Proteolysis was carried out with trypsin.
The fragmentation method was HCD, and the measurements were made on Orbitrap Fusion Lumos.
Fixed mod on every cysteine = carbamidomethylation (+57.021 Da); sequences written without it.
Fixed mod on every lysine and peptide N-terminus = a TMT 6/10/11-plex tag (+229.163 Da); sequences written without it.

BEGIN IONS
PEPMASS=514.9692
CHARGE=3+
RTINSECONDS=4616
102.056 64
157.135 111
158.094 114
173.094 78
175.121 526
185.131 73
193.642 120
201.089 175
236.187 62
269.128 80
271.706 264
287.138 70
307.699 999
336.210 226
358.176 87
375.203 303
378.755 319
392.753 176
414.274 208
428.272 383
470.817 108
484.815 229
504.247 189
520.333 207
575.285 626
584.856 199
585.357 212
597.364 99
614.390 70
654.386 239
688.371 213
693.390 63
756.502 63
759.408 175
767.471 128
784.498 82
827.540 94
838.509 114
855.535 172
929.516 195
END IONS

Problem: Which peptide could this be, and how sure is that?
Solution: RLDGLAIAEAER (99%)

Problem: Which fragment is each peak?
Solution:
| m/z | ion |
|---|---|
| 175.12 | y1 +R |
| 375.20 | y3 +AE |
| 504.25 | y4 +E |
| 575.29 | y5 +A |
| 688.37 | y6 +I |
| 759.41 | y7 +A |
| 929.52 | y9 +GL |
| 193.64 | b1^2 +R |
| 614.39 | b3 +LD |
| 307.70 | b3^2 |
| 336.21 | b4^2 +G |
| 784.50 | b5 +L |
| 392.75 | b5^2 |
| 855.54 | b6 +A |
| 428.27 | b6^2 |
| 484.82 | b7^2 +I |
| 520.33 | b8^2 +A |
| 584.86 | b9^2 +E |
| 158.09 | y1-NH3 |
| 287.14 | y2-NH3 |
| 358.18 | y3-NH3 |
| 597.36 | b3-NH3 |
| 654.39 | b4-NH3 |
| 767.47 | b5-NH3 |
| 838.51 | b6-NH3 |
| 756.50 | a5 |
| 827.54 | a6 |
| 157.14 | internal LA-CO |
| 173.09 | internal AE-CO |
| 185.13 | internal LA |
| 201.09 | internal AE |
| 102.06 | immonium E |
| 585.36 | b9^2+i |